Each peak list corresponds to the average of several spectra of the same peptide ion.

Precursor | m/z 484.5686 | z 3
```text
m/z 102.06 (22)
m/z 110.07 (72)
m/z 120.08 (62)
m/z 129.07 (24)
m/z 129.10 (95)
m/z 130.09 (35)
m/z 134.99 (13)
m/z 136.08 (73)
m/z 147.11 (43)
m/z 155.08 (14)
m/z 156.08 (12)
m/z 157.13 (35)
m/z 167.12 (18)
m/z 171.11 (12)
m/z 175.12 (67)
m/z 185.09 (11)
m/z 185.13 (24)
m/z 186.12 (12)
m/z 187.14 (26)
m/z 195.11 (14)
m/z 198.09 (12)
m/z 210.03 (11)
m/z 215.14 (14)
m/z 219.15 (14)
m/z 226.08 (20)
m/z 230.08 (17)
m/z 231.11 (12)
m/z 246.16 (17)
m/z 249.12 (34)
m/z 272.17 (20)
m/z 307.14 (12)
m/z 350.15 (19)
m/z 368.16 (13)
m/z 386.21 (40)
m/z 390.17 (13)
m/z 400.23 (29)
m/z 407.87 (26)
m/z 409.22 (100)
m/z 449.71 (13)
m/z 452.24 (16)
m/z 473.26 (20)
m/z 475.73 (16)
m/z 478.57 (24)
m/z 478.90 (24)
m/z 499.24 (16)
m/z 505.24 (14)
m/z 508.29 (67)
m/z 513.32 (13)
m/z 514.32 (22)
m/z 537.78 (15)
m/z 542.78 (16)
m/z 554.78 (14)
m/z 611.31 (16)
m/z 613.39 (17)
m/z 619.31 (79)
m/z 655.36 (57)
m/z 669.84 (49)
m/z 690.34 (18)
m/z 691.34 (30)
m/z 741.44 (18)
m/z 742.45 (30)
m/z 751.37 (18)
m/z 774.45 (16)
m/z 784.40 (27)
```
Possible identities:
* ETHN[Deamidated]GKEFVYAR, probability 99%
PTMs: deamidation on N4 | Elemental formula: C64H94N18O21 | Bond coverage: 8 of 11 | Order not shown by the fragments: E1-T2, N4-K6
Peak assignments: y3 at 409.22, immonium Y at 136.08, immonium H at 110.07, y4 at 508.29, y1 at 175.12, immonium F at 120.08, y5 at 655.36, y6 at 784.40, y10+++ at 407.87, prec-NH3+++ at 478.90, prec-H2O+++ at 478.57, a1 at 102.06, b3-H2O at 350.15, y2 at 246.16, y10++ at 611.31, y9++ at 542.78, b7-H2O++ at 390.17, b3 at 368.16

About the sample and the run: The sample was taken from Escherichia coli. Fragment ions were generated by HCD.